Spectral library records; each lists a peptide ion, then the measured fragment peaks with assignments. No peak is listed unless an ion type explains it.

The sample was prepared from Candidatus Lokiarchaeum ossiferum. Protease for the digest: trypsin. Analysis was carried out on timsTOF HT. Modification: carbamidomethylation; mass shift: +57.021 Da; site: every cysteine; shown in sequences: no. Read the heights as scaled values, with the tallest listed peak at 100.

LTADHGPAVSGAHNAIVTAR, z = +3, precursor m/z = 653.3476
	441.250,21 [y8 2+]
	441.755,21 [y8 2+ iso1]
	446.272,18 [y4]
	510.265,28 [a5]
	538.259,25 [b5]
	558.292,27 [y17 3+]
	559.358,42 [y5]
	581.971,35 [y18 3+]
	595.282,35 [b6]
	607.803,13 [b13 2+]
	615.652,27 [y19 3+]
	630.392,59 [y6]
	647.345,51 [prec-H2O 3+]
	647.676,81 [prec-NH3 3+]
	664.816,16 [b14 2+]
	665.322,17 [b14 2+ iso1]
	682.376,59 [y14 2+]
	700.337,20 [b15 2+]
	710.886,70 [y15 2+]
	744.438,100 [y7]
	756.888,12 [b16 2+]
	763.376,14 [b8]
	779.420,25 [y16 2+]
	872.454,21 [y18 2+]
	881.495,43 [y8]
	1077.525,19 [b12]
	1096.574,23 [y11]
How sure: near certain

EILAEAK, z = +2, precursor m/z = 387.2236
	185.129,1 [LA internal]
	201.086,2 [AE internal]
	215.137,10 [a2]
	218.148,9 [y2]
	266.160,2 [y5 2+]
	314.170,10 [LAE internal]
	329.180,25 [y3-H2O]
	338.206,7 [b3-H2O]
	347.194,13 [y3]
	385.206,6 [LAEA internal]
	400.219,4 [y4-H2O]
	418.228,75 [y4]
	513.303,1 [y5-H2O]
	531.314,100 [y5]
	644.399,7 [y6]
How sure: near certain